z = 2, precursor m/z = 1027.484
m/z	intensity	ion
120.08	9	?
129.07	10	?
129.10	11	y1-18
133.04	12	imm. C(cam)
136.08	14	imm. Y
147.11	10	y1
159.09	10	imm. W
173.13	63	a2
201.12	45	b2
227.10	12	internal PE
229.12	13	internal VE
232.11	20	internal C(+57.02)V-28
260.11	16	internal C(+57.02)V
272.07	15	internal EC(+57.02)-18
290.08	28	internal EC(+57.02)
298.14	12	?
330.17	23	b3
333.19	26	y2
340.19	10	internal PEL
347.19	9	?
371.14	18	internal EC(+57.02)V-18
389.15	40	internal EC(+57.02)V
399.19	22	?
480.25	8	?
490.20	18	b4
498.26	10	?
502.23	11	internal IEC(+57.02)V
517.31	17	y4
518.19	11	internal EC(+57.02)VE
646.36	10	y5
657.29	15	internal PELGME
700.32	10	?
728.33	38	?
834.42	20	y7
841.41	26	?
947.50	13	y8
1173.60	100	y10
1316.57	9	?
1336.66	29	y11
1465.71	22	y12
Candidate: SIEC(+57.02)VEYPELGMEAIWK, probability 99%
Modifications: carbamidomethylation on C4; Elemental formula: C92H140N20O29S2; Matched intensity: 80%

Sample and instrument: Protease used: trypsin. Instrument: Q Exactive HF; fragmentation: HCD.